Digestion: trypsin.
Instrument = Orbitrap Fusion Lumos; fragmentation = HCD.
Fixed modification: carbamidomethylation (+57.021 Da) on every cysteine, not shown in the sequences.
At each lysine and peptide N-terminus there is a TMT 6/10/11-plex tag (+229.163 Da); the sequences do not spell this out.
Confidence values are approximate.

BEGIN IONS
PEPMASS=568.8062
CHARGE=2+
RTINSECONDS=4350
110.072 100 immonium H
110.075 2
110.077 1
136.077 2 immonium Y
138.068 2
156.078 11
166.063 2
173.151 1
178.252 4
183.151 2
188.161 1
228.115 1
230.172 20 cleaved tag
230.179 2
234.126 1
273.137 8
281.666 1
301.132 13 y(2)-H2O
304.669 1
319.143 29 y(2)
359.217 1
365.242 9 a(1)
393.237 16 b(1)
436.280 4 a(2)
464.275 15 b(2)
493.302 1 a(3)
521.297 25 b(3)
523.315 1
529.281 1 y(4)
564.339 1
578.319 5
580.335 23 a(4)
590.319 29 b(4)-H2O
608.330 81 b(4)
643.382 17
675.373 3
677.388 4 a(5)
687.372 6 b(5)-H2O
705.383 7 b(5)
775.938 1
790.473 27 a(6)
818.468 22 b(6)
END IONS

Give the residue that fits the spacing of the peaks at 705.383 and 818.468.
The separation is 113.085, consistent with leucine or isoleucine (L/I) at residue mass 113.084.

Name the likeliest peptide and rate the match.
  YAGSPIHY, firm